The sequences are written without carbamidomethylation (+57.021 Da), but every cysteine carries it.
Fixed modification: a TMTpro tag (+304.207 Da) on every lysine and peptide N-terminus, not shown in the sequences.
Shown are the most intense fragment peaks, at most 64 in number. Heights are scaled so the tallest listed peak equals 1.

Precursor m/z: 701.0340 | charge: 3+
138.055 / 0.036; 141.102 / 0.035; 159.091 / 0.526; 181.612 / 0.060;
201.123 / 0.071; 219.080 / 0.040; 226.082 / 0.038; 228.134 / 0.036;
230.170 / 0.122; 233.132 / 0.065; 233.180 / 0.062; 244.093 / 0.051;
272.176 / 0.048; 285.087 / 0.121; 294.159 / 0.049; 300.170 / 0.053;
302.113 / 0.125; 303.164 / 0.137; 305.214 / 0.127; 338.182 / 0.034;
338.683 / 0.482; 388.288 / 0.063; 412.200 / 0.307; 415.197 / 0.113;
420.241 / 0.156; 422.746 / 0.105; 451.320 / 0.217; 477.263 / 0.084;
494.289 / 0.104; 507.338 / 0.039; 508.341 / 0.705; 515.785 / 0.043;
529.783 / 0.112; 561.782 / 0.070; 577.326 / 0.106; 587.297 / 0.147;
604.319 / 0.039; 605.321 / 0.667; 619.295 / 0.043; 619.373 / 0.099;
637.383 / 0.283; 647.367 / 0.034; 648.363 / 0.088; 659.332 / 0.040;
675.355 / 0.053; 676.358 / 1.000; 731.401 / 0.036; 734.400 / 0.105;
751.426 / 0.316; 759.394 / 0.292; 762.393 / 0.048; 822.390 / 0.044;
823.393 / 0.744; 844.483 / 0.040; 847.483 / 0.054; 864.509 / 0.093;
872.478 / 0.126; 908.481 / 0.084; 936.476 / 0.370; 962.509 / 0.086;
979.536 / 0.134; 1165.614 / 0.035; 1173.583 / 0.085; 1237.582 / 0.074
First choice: DGQAM(+15.99)LWDLNEGK
Certainty: 99%
Mods: oxidation on M5
Precursor mass error: -0.2 ppm
Explained intensity: 73%
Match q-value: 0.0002
Source protein: Small ribosomal subunit protein RACK1 (RACK1, P63244)
Residues: 213-225
Precursor neutral mass: 2100.080 Da
Order not fixed by the main ion series: none
Assigned peaks:
159.091	immonium W
219.080	int(AM(+15.99))
226.082	int(NE-18)
228.134	int(LN)
244.093	int(NE)
272.176	int(LW-28)
300.170	int(LW)
302.113	int(WD)
305.214	cleaved tag
415.197	int(LWD)
420.241	b1
451.320	y1
477.263	b2
508.341	y2
577.326	a3
605.321	b3
619.373	y3-18
637.383	y3
648.363	a4
659.332	b4-17
676.358	b4
734.400	y4-17
751.426	y4
759.394	b5-64
823.393	b5
847.483	y5-17
864.509	y5
872.478	b6-64
908.481	a6
936.476	b6
962.509	y6-17
979.536	y6
1165.614	y7
1173.583	b8-64
1237.582	b8

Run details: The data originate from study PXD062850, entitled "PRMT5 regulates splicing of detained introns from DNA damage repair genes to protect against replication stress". The sample comes from Homo sapiens. The study asks why Merkel cell carcinoma cells are sensitive to PRMT5 inhibition. Cells were treated with a PRMT5 inhibitor for 4, 8 or 12 days and profiled by multiplexed TMT proteomics, alongside CRISPR screening and transcriptome analysis of detained intron splicing. Sample details: material: Merkel cell carcinoma cells. The digest was prepared with trypsin. MS2 spectra: HCD, acquired on Orbitrap Eclipse.